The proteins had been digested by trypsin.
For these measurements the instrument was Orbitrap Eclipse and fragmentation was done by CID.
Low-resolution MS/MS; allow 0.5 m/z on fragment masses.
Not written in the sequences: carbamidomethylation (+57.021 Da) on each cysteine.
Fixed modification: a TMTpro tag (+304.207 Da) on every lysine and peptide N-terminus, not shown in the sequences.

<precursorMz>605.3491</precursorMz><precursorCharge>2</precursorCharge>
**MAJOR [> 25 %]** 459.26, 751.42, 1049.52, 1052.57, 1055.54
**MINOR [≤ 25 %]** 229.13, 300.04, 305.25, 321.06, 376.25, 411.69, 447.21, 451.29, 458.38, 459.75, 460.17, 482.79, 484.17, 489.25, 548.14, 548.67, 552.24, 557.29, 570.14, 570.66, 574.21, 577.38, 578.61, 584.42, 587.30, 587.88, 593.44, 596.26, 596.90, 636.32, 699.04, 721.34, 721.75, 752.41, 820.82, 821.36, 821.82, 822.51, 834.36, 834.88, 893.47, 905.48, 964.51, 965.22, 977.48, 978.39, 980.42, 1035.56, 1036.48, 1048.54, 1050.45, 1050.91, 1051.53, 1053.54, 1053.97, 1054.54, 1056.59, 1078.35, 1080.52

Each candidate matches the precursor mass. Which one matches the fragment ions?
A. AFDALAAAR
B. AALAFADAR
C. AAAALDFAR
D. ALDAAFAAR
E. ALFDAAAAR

E, which is ALFDAAAAR.

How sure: 99%
Fragment assignments:
- 459.26: y5
- 574.21: y6
- 721.34: y7
- 834.36: y8
- 376.25: b1
- 489.25: b2
- 751.42: b4
- 893.47: b6
- 964.51: b7
- 1035.56: b8
- 596.26: precursor-18^2
- 752.41: b4 isotope
- 1036.48: b8 isotope